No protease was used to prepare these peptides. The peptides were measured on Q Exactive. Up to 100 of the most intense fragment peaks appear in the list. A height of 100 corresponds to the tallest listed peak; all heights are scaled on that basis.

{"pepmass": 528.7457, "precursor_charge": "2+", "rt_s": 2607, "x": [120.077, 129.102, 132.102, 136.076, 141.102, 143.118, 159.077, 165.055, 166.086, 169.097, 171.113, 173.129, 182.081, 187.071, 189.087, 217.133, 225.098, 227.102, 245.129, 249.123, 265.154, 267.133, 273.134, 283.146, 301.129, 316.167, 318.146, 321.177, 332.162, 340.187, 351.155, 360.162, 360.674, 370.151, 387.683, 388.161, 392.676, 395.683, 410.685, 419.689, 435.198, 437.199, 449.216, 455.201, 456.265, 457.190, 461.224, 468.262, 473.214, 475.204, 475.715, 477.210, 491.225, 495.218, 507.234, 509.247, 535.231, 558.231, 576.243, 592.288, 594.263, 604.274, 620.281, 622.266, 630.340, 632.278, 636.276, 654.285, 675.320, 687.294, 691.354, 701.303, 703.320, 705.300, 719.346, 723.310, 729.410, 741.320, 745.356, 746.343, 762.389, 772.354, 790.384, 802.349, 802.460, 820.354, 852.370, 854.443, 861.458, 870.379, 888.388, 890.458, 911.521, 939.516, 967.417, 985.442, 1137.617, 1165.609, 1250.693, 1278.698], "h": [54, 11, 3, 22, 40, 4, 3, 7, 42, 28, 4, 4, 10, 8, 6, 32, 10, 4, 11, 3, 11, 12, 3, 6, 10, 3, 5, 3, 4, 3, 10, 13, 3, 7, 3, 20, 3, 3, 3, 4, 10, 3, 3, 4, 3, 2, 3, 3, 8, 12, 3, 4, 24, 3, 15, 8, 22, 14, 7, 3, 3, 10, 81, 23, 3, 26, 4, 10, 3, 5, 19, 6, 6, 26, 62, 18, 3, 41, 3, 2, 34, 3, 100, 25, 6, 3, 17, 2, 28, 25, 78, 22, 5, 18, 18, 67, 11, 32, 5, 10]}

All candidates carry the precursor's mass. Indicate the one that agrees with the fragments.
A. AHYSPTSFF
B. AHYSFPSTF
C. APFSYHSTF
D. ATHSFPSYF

(C)
Number of matched b and y ions: 2 for A, 5 for B, 11 for C and 2 for D.

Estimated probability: 0.99
What each peak is: 166.086 (y1+), 267.133 (y2+), 491.225 (y4+), 654.285 (y5+), 741.320 (y6+), 888.388 (y7+), 985.442 (y8+), 169.097 (b2+), 316.167 (b3+), 703.320 (b6+), 395.683 (b7++), 249.123 (y2-H2O+), 473.214 (y4-H2O+), 636.276 (y5-H2O+), 723.310 (y6-H2O+), 870.379 (y7-H2O+), 437.199 (b8-H2O++), 141.102 (a2+), 332.162 (int(PFS)), 370.151 (int(SYH-H2O)), 388.161 (int(SYH)), 535.231 (int(FSYH)), 632.278 (int(PFSYH)), 136.076 (immonium Y)
Probably mixed in: RYDGQVAVF (2+), giving 265.154 (y2+), 435.198 (b3+), 620.281 (b5+), 719.346 (b6+), 790.384 (b7+)